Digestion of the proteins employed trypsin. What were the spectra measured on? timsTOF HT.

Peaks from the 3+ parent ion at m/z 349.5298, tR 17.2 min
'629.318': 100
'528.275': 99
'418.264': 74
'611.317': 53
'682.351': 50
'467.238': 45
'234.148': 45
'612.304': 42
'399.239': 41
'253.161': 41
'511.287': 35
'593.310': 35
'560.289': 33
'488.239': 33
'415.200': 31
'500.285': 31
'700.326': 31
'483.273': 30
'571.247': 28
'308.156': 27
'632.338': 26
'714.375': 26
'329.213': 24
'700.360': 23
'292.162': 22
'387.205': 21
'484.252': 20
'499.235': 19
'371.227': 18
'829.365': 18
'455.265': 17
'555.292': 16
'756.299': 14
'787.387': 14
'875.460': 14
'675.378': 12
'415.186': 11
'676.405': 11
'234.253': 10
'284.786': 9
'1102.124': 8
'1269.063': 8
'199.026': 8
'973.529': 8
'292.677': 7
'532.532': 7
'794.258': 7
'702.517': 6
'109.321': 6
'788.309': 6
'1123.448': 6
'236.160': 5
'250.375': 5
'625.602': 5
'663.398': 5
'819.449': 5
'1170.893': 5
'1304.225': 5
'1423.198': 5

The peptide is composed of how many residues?
9 residues in total.

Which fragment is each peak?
[(234.148, "y_2 +SK"), (418.264, "y_4 +AI"), (399.239, "b_3 +LRE"), (528.275, "b_4 +E"), (629.318, "b_5 +T"), (700.360, "b_6 +A"), (329.213, "y_3-H2O"), (253.161, "b_2-NH3"), (611.317, "b_5-H2O"), (612.304, "b_5-NH3"), (682.351, "b_6-H2O"), (500.285, "a_4")]

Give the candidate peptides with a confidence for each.
  LREETAISK, 0.90